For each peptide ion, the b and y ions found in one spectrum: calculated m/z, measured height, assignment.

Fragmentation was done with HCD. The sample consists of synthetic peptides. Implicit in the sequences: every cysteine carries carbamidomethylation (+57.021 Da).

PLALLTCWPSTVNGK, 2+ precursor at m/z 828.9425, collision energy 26
147.113|7 [y1];204.134|15 [y2];
211.144|33 [b2];282.181|72 [b3];
318.177|24 [y3];395.265|71 [b4];
417.246|11 [y4];508.349|41 [b5];
609.397|15 [b6];702.378|88 [y7];
769.428|12 [b7];888.457|40 [y8];
955.507|18 [b8];1048.488|52 [y9];
1149.536|100 [y10];1240.639|12 [b11];
1262.620|49 [y11];1375.704|19 [y12];
1446.741|20 [y13]

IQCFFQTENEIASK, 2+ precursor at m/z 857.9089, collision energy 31
147.113|16 [y1];234.145|32 [y2];
242.150|100 [b2];305.182|51 [y3];
402.181|56 [b3];418.266|28 [y4];
547.309|15 [y5];549.249|7 [b4];
661.352|30 [y6];696.317|5 [b5];
790.394|28 [y7];891.442|68 [y8];
1019.500|34 [y9];1054.466|3 [b8];
1166.569|91 [y10];1297.552|3 [b10];
1313.637|38 [y11];1473.668|60 [y12]

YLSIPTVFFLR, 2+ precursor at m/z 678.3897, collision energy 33
175.119|9 [y1];277.155|25 [b2];
364.187|14 [b3];440.258|7 [y7++];
582.340|4 [y4];681.408|4 [y5];
782.456|6 [y6];879.509|100 [y7];
992.593|4 [y8];1079.625|32 [y9]

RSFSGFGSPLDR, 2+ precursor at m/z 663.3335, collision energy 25
175.119|100 [y1];244.140|2 [b2];
290.146|2 [y2];391.209|1 [b3];
462.222|2 [b9++];478.241|1 [b4];
500.283|4 [y4];535.262|2 [b5];
587.315|1 [y5];644.336|2 [y6];
682.331|4 [b6];739.352|3 [b7];
826.384|16 [b8];848.426|3 [y8];
935.458|2 [y9];1036.521|6 [b10];
1082.526|2 [y10];1151.548|65 [b11];
1169.559|10 [y11]

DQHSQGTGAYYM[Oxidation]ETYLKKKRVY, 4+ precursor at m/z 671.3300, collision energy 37
182.081|16 [y1];244.093|7 [b2];
327.136|20 [b6++];347.224|4 [y5++];
377.659|4 [b7++];381.152|58 [b3];
406.170|14 [b8++];411.271|7 [y6++];
437.251|44 [y3];467.813|7 [y7++];
468.184|35 [b4];546.629|9 [y12+++];
549.345|17 [y8++];565.346|73 [y4];
596.242|25 [b5];599.869|54 [y9++];
600.983|5 [y13+++];653.264|31 [b6];
664.390|69 [y10++];693.441|100 [y5];
737.908|86 [y11++];754.311|12 [b7];
793.315|27 [b14++];811.333|42 [b8];
819.440|75 [y12++];821.536|86 [y6];
882.370|69 [b9];900.971|27 [y13++];
934.620|44 [y7];965.001|7 [y15++];
1045.433|14 [b10];1097.683|35 [y8];
1198.731|27 [y9];1327.773|14 [y10]

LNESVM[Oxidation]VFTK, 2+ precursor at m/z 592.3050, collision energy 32
147.113|20 [y1];228.134|100 [b2];
248.160|34 [y2];357.177|16 [b3];
370.704|3 [y6++];395.229|51 [y3];
414.220|1 [y7++];444.209|3 [b4];
494.297|30 [y4];535.763|2 [y9++];
543.277|2 [b5];641.333|46 [y5];
740.401|38 [y6];827.433|62 [y7];
956.476|52 [y8];1070.519|24 [y9]

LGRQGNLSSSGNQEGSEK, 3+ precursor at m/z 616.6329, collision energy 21
147.113|8 [y1];276.155|7 [y2];
313.672|9 [b6++];327.214|3 [b3];
339.159|2 [y6++];363.187|7 [y3];
370.214|44 [b7++];396.180|6 [y7++];
413.730|100 [b8++];420.209|27 [y4];
424.691|10 [y8++];455.272|2 [b4];
457.246|45 [b9++];468.207|42 [y9++];
500.762|40 [b10++];511.723|55 [y10++];
512.294|1 [b5];529.273|17 [b11++];
549.251|25 [y5];555.239|37 [y11++];
586.294|17 [b12++];611.781|15 [y12++];
626.337|23 [b6];650.324|24 [b13++];
677.310|16 [y6];697.313|1 [y14++];
714.845|22 [b14++];739.421|28 [b7];
743.356|5 [b15++];786.872|6 [b16++];
791.353|27 [y7];826.453|28 [b8];
848.374|66 [y8];851.393|12 [b17++];
867.904|4 [y17++];913.485|12 [b9];
935.406|51 [y9];1000.517|5 [b10];
1022.439|77 [y10];1057.538|2 [b11];
1109.471|31 [y11]

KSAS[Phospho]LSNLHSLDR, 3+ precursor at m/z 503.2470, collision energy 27
175.119|24 [y1];216.134|6 [b2];
287.171|3 [b3];290.146|4 [y2];
314.164|37 [y5++];370.706|10 [y6++];
403.230|13 [y3];427.728|7 [y7++];
490.262|100 [y4];509.740|15 [b9++];
527.786|21 [y9++];609.798|3 [b11++];
611.285|7 [y10++];627.321|60 [y5];
654.286|2 [b6];667.311|8 [b12++];
690.319|27 [y12++];740.405|6 [y6];
768.329|14 [b7];854.448|6 [y7];
881.413|14 [b8];941.480|10 [y8];
1054.564|4 [y9]

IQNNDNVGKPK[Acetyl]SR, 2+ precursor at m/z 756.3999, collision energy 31
175.119|3 [y1];242.150|25 [b2];
262.151|7 [y2];432.257|3 [y3];
464.272|3 [y8++];529.309|100 [y4];
578.807|3 [y10++];585.263|2 [b5];
635.829|23 [y11++];657.404|4 [y5];
699.858|13 [y12++];714.426|49 [y6];
798.374|4 [b7];813.494|13 [y7];
927.537|25 [y8];1042.564|12 [y9];
1156.607|11 [y10];1270.650|30 [y11]

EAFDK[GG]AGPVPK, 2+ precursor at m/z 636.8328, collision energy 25
147.113|3 [y1];201.087|10 [b2];
244.166|100 [y2];343.234|2 [y3];
348.155|3 [b3];405.745|5 [y7++];
440.287|8 [y4];463.182|3 [b4];
463.259|7 [y8++];497.308|31 [y5];
536.793|48 [y9++];568.345|29 [y6];
572.311|8 [y10++];705.320|5 [b5];
776.357|8 [b6];810.483|12 [y7];
833.379|3 [b7];925.510|19 [y8];
1029.500|30 [b9];1072.579|11 [y9]

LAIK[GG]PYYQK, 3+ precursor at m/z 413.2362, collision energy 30
147.113|15 [y1];185.128|32 [b2];
270.679|5 [b4++];275.171|15 [y2];
298.213|3 [b3];349.679|11 [y5++];
438.235|35 [y3];470.748|12 [y6++];
527.290|4 [y7++];540.350|3 [b4];
601.298|22 [y4];698.351|100 [y5];
800.466|1 [b6];940.489|9 [y6]